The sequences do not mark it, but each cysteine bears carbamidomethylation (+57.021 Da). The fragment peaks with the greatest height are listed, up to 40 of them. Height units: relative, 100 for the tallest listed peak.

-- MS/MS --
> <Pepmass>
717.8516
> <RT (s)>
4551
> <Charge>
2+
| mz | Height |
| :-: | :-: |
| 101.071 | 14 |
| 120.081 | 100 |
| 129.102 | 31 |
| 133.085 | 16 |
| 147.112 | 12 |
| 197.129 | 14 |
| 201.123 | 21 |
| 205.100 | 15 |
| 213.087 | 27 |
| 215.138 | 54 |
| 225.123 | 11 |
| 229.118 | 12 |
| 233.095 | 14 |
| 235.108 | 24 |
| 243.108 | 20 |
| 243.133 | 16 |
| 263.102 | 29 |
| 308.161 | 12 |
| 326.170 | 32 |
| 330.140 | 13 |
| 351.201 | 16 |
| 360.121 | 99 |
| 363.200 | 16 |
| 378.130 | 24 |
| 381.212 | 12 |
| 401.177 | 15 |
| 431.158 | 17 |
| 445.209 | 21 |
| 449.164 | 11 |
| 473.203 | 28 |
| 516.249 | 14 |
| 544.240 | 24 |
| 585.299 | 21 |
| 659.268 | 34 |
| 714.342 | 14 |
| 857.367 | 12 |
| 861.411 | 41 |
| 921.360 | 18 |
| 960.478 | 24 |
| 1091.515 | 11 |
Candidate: ELTMVFESFGFK
Probability correct: 0.99
Next best: none in contention
Chemical formula: C68H99N13O19S | Theoretical neutral mass: 1433.6901 Da | Mass error: -1.0 ppm | Explained intensity: 40% | Bond coverage: 8 of 11 | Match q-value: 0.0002 | Neutral mass: 1433.689 Da
Matched peaks:
120.08: imm F
129.10: y1-H2O
147.11: y1
215.14: a2
225.12: b2-H2O
243.13: b2
326.17: b3-H2O
351.20: y3
585.30: y5
714.34: y6
861.41: y7
960.48: y8
1091.52: y9

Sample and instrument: Enzyme used for proteolysis: trypsin. The mass spectrometer used was Q Exactive HF, with HCD as the fragmentation method.